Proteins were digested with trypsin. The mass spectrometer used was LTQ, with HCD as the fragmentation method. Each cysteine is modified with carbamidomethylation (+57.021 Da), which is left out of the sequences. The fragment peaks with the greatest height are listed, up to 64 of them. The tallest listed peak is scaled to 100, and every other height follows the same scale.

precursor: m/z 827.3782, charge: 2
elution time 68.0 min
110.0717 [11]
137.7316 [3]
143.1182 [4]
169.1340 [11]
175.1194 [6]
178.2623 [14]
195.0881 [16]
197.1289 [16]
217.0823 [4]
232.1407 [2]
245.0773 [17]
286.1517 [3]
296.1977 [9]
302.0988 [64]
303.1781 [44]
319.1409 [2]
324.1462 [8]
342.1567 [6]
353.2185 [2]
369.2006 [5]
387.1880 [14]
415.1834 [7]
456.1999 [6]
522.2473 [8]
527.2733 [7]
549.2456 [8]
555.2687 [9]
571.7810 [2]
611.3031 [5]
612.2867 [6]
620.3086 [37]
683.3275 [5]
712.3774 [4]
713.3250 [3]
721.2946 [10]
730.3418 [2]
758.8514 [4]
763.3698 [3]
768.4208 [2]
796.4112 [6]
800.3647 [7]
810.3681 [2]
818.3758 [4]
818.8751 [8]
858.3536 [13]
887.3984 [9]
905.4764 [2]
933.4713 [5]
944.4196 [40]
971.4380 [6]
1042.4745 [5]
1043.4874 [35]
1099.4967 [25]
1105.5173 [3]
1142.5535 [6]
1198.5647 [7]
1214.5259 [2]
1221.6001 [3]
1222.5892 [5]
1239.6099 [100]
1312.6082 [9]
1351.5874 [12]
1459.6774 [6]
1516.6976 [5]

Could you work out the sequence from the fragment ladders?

Charge 2+ and m/z 827.3782 put the neutral mass of the precursor at 1652.742 Da.

y series (read from the C-terminus; start 19.018, water plus a proton):
y1 175.1194: +156.1016 = R
y2 303.1781: +128.0587 = Q
y4 549.2456: +246.0675 = a mass that would fit D + M
y6 721.2946: +172.0490 = a mass that would fit D + G
y7 858.3536: +137.0590 = H
y8 971.4380: +113.0844 = L/I
y9 1042.4745: +71.0365 = A
y10 1099.4967: +57.0222 = G
y11 1198.5647: +99.0680 = V
y12 1312.6082: +114.0435 = N
y13 1459.6774: +147.0692 = F
y14 1516.6976: +57.0202 = G
Intact peptide (MH+) less the final y ion: 137.05 = H

b ions, from the N-terminus, starting at a proton (1.007):
b2 195.0881: +194.0808 = a mass that would fit G + H
b3 342.1567: +147.0686 = F
b4 456.1999: +114.0432 = N
b5 555.2687: +99.0688 = V
b6 612.2867: +57.0180 = G
b7 683.3275: +71.0408 = A
b8 796.4112: +113.0837 = L/I
b9 933.4713: +137.0601 = H
b11 1105.5173: +172.0460 = a mass that would fit D + G
b13 1351.5874: +246.0701 = a mass that would fit D + M
Mass difference, last b ion to MH+ minus H2O: 284.15 = a mass that would fit Q + R

Combined: HGFNVGALH(172.0460 Da)(246.0701 Da)QR. These steps give only the mass of each gap. L = Leu or Ile.

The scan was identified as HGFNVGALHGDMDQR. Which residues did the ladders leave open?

172.0460 = GD (calculated 172.048)
246.0701 = MD (calculated 246.067)
Its calculated mass is 1652.748 Da, and the precursor gives 1652.742.

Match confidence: 0.99
Ions assigned: y1 175.12; y2 303.18; y4 549.25; y6 721.29; y7 858.35; y8 971.44; y9 1042.47; y10 1099.50; y11 1198.56; y12 1312.61; y13 1459.68; y13++ 730.34; y14 1516.70; y14++ 758.85; b2 195.09; b3 342.16; b4 456.20; b5 555.27; b6 612.29; b7 683.33; b8 796.41; b9 933.47; b11 1105.52; b13 1351.59; y2-NH3 286.15; b3-H2O 324.15; a5 527.27; a8 768.42; a9 905.48; prec-H2O++ 818.38; prec-NH3++ 818.88; internal-GFN 319.14; imm(H) 110.07
Probable co-eluting peptide: DEGIPVVGSSTGGEHGR, 2+, precursor 827.40. Ions: y2 232.14; b2 245.08; b3 302.10; y3 369.20; b4 415.18; b6 611.30; y8 800.36; y9 887.40; y10 944.42; y11 1043.49; y12 1142.55; y13 1239.61